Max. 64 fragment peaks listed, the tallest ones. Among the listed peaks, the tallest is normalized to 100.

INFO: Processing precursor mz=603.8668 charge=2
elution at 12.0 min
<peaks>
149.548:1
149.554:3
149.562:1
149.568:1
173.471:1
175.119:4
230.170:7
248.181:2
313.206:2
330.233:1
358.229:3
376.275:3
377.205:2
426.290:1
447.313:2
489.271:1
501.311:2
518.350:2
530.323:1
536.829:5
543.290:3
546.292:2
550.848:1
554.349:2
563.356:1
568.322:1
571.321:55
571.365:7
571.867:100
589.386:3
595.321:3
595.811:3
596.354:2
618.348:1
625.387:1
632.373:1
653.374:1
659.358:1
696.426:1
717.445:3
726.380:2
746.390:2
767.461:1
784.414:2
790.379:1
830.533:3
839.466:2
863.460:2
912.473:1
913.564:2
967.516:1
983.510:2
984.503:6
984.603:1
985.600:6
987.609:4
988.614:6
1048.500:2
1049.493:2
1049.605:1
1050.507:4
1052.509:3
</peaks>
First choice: [+229.1629]-M[+15.9949]LQAAAK[+229.1629]
Estimated confidence: 90%
Modifications: a TMT 6/10/11-plex tag on the N-terminus, oxidation on M1 and a TMT 6/10/11-plex tag on K7
Chemical formula: C47[13C]8H97N11[15N]2O14S
Matched intensity: 45%
Bond coverage: 6 of 6
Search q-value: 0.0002
Source protein: Anthranilate phosphoribosyltransferase-like protein (CTHT_0034800, G0S6G1)
Protein's organism: Chaetomium thermophilum
Neutral mass: 1205.719 Da
Labelled peaks: 230.170: cleaved tag, 376.275: y1, 377.205: b1, 426.290: b2-CH4SO, 447.313: y2, 518.350: y3, 554.349: b3-CH4SO, 571.867: p-CH4SO^2, 589.386: y4, 618.348: b3, 625.387: b4-CH4SO, 696.426: b5-CH4SO, 717.445: y5, 767.461: b6-CH4SO, 830.533: y6

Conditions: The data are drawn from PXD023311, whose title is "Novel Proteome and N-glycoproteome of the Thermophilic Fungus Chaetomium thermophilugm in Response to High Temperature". The analysed material came from Thermochaetoides thermophila. The sample: strain: CGMCC 3.17990; material: mycelium; medium: CCM medium; time: 3 days growth; temperature: 30, 50 and 55 °C mixed in one TMT set; fraction: 15. Protease: trypsin. Fragmentation by HCD; spectra measured on Q Exactive Plus.